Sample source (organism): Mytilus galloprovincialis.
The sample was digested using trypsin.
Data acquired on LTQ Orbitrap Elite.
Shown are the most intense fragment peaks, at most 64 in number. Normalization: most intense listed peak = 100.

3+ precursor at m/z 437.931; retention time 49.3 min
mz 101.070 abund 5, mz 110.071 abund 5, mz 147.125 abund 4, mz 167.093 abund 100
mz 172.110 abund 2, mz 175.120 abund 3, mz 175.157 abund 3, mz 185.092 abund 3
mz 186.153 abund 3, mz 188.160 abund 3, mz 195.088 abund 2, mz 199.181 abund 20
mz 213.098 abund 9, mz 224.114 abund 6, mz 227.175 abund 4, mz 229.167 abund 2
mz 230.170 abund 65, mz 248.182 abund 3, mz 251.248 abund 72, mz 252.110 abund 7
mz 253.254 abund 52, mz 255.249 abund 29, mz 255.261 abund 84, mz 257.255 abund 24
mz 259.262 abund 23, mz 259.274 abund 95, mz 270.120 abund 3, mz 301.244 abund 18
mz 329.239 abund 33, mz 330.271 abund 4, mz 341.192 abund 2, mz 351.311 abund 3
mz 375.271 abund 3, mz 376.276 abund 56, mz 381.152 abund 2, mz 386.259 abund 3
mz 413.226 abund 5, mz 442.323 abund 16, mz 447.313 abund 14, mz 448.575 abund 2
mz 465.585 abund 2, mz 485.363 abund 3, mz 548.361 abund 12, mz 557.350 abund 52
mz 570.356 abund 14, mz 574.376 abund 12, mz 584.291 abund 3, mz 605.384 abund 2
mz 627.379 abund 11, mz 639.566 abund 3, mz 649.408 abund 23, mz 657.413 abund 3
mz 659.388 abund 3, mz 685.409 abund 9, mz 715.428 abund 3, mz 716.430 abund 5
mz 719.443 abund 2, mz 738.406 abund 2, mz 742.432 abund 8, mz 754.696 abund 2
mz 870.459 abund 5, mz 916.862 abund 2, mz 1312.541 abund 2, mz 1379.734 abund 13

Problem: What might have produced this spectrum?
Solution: (tmt)-VIDQGH(cam)K(tmt) (prob. 90%)

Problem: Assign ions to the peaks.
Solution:
376.276,y1+
570.356,y2+
627.379,y3+
870.459,y5+
329.239,b1+
442.323,b2+
557.350,b3+
685.409,b4+
742.432,b5+
738.406,y4-NH3+
301.244,a1+
657.413,a4+
101.070,Q immonium
110.071,H immonium
230.170,whole tag

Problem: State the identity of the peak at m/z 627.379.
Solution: Ion y3+ is the peak at m/z 627.379: the last 3 residues (GHK), charge 1+.